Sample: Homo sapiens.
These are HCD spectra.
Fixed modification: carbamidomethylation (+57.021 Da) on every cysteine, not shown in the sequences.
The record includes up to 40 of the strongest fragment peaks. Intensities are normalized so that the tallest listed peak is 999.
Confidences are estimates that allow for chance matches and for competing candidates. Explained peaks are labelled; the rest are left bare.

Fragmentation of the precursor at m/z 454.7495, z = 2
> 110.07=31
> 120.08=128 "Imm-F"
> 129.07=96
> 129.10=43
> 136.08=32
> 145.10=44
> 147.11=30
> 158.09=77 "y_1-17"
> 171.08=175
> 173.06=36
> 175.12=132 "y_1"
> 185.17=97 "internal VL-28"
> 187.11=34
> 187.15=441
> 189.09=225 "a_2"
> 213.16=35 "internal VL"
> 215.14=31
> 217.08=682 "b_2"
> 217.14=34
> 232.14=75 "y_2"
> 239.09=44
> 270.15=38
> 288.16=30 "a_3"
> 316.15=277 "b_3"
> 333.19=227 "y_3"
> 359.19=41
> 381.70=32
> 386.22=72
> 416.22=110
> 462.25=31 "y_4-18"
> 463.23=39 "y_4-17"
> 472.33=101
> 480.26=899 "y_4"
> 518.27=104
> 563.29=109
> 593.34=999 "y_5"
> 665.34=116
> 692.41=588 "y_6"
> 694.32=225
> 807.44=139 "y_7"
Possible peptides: {"TDVLFTGR": 0.99}
Modifications: none
Mass error: +8.9 ppm
Backbone bonds with an ion: 7 of 7
Taxon: Homo sapiens
Observed mass: 907.484 Da
Residues whose order the peaks leave open: none